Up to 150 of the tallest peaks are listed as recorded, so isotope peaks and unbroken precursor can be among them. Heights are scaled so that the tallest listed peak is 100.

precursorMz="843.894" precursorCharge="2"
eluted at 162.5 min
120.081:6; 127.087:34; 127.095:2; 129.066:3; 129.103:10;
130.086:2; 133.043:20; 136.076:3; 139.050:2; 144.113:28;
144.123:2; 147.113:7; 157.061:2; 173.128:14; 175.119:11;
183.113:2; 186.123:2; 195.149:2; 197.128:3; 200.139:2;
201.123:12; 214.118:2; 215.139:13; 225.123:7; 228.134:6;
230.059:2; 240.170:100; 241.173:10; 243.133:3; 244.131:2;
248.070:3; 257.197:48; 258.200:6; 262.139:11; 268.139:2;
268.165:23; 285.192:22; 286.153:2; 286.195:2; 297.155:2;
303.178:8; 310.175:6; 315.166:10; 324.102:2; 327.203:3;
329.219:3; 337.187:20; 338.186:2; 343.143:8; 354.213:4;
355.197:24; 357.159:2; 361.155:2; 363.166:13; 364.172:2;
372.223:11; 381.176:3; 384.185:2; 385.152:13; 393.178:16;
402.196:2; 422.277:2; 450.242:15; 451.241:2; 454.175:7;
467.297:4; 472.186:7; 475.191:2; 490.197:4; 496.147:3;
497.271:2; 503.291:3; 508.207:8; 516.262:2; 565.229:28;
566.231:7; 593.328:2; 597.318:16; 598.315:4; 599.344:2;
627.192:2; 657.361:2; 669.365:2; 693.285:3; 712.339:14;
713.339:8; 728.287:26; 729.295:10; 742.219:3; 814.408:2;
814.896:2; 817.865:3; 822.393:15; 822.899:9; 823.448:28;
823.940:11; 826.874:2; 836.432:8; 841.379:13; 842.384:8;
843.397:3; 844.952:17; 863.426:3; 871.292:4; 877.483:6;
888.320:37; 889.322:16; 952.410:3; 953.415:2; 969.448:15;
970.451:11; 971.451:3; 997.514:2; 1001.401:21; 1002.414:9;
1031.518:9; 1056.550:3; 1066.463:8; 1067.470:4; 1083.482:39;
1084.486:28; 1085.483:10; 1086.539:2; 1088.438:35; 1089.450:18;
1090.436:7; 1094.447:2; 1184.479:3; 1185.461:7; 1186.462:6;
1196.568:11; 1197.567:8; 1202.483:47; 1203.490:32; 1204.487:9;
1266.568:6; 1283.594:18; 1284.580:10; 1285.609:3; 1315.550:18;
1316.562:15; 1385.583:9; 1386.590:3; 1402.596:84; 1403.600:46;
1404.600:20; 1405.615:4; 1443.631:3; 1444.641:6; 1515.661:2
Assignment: (carb)-KISLNSLC(cam)YGDMDK - good or K(carb)ISLNSLC(cam)YGDMDK - speculative
The doubt is over which residue is modified.
Elemental formula: C70H115N19O25S2; Bond coverage: 13 of 13; Source protein: Copine-3 (CPNE3, O75131); Location: 195-208; Protein's organism: Homo sapiens; Order not fixed by the main ion series: none
Peak annotations, assuming the first:
129.103  y1-H2O
130.086  y1-NH3
133.043  imm. C(cam)
136.076  imm. Y
144.113  a1
147.113  y1
173.128  int IS-CO
183.113  int IS-H2O
200.139  int LN-CO
201.123  int IS
228.134  int LN
244.131  y2-H2O
257.197  a2
258.200  a2 13C
262.139  y2
268.165  b2-NH3
285.192  b2
286.195  b2 13C
297.155  int SLN-H2O
315.166  int SLN
324.102  int C(cam)Y
343.143  int SLC(cam)-H2O
354.213  b3-H2O
355.197  b3-NH3
361.155  int SLC(cam)
372.223  b3
393.178  y3
402.196  int SLNS
467.297  b4-H2O
490.197  y4-H2O
496.147  int C(cam)YGD
508.207  y4
565.229  y5
566.231  y5 13C
599.344  b5
669.365  b6-NH3
693.285  y12-NH3 2+
728.287  y6
729.295  y6 13C
871.292  y7-NH3
888.320  y7
889.322  y7 13C
1001.401  y8
1088.438  y9
1089.450  y9 13C
1184.479  y10-H2O
1185.461  y10-NH3
1186.462  y10-NH3 13C
1202.483  y10
1203.490  y10 13C
1204.487  y10 13C2
1315.550  y11
1316.562  y11 13C
1385.583  y12-NH3
1386.590  y12-NH3 13C
1402.596  y12
1403.600  y12 13C
1404.600  y12 13C2
1405.615  y12 13C3
1515.661  y13

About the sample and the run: The sample is from Homo sapiens. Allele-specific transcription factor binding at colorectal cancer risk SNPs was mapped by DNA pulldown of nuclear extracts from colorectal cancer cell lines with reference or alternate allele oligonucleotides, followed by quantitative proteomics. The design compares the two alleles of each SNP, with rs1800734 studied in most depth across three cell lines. Sample details: strain: LoVo. The peptide ions were fragmented by HCD.